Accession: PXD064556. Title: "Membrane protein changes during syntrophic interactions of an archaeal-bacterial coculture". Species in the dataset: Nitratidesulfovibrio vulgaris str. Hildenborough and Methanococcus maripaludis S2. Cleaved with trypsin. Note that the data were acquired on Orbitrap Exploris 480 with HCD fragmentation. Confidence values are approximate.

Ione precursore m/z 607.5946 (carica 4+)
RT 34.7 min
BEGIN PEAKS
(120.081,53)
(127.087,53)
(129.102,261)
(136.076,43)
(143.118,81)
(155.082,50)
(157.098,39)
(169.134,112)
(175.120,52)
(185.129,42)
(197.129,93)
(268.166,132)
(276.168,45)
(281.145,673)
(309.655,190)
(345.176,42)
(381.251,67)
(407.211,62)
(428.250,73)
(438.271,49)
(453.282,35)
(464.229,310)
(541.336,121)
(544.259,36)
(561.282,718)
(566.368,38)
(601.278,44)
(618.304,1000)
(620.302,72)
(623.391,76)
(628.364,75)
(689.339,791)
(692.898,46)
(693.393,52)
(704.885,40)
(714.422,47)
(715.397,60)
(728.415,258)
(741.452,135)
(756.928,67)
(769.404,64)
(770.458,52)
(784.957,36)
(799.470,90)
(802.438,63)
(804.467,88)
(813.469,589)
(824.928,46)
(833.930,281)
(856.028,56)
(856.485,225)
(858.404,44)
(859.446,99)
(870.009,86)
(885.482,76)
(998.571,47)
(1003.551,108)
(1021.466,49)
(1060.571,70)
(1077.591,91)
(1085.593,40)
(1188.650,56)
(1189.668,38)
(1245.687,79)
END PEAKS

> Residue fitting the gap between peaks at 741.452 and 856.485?
Observed 115.033, residue mass 115.027, matched to aspartate (D).

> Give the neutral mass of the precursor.
From (m/z − 1.00728) × 4 we get 2426.349 Da.

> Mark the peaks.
{"120.081": "imm. F", "127.087": "internal-GP-CO", "155.082": "internal-GP", "169.134": "internal-PV-CO", "175.120": "y1", "185.129": "internal-IA", "197.129": "internal-PV", "268.166": "internal-PVA", "276.168": "y2", "281.145": "y5²⁺", "309.655": "y6²⁺", "345.176": "y7²⁺", "381.251": "internal-PVAL", "407.211": "y3", "428.250": "b4", "438.271": "internal-PVALG", "464.229": "y4", "541.336": "b5", "544.259": "y5-NH3", "561.282": "y5", "601.278": "y6-NH3", "618.304": "y6", "628.364": "b6", "689.339": "y7", "692.898": "b13²⁺", "693.393": "b13²⁺ 13C", "728.415": "b14²⁺", "741.452": "b7", "784.957": "b15²⁺", "804.467": "b16-H2O²⁺", "813.469": "b16²⁺", "856.485": "b8", "859.446": "y9", "870.009": "b17²⁺", "1003.551": "b9", "1060.571": "b10"}

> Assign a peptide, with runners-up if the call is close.
KIADLSLDFGKPVALGIAGPGMTR, probability 99%

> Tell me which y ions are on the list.
y1, y2, y3, y4, y5, y6, y7 and y9.